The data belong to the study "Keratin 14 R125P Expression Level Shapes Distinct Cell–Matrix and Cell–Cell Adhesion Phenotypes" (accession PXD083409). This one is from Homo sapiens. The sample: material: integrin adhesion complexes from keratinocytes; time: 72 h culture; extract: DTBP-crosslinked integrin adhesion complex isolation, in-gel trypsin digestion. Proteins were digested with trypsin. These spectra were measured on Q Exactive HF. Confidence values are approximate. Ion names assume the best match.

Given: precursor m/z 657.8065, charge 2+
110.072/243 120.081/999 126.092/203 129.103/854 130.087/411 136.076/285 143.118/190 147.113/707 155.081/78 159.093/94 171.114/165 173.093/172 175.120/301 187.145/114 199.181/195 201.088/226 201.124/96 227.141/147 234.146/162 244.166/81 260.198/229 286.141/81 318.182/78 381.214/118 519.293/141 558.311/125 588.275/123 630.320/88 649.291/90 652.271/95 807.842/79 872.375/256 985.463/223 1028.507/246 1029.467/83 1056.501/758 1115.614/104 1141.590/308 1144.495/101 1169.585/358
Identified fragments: 120.081 Imm-F | 129.103 y1-H2O | 130.087 y1-NH3 | 143.118 a1 | 147.113 y1 | 159.093 Imm-W | 171.114 b1 | 234.146 y2 | 286.141 b2 | 381.214 y3 | 649.291 precursor-NH3++ | 1029.467 y8 | 1144.495 y9
Leading candidate: [Acetyl]-KDAEDWFFSK (0.90)
PTMs: acetylation on the N-terminus; Calculated monoisotopic mass: 1313.5928 Da; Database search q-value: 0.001; Observed mass: 1313.598 Da